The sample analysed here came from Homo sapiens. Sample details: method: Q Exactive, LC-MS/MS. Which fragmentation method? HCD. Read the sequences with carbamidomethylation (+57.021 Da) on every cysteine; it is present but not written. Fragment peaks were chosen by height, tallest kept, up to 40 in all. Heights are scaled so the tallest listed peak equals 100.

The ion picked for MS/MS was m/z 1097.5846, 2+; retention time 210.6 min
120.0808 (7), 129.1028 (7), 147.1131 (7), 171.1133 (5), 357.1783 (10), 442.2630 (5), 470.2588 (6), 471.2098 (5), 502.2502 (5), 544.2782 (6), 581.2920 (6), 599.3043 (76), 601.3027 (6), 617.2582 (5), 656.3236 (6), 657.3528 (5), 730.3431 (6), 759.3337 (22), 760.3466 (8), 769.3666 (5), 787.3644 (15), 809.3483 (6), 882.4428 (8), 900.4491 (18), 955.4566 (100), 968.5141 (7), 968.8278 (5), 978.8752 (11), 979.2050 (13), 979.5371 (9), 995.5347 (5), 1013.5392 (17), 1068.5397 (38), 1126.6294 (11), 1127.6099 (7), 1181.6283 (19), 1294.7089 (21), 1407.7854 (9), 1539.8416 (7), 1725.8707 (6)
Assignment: GIADLGEMILLLPVCPPEEK
Assignment confidence: 0.99
Modifications: only the fixed ones
Molecular formula: C98H164N22O30S2
Precursor error: +5.5 ppm
Neutral mass: 2193.155 Da
Fragment assignments: 955.4566 y8, 599.3043 y5, 1068.5397 y9, 759.3337 y6, 1294.7089 y11, 1181.6283 y10, 900.4491 b9, 1013.5392 b10, 787.3644 b8, 1126.6294 b11, 357.1783 b4, 1407.7854 y12, 882.4428 b9-H2O, 129.1028 y1-H2O, 147.1131 y1, 470.2588 b5, 581.2920 y5-H2O, 656.3236 b7, 442.2630 a5, 502.2502 y4, 171.1133 b2, 995.5347 b10-H2O, 769.3666 b8-H2O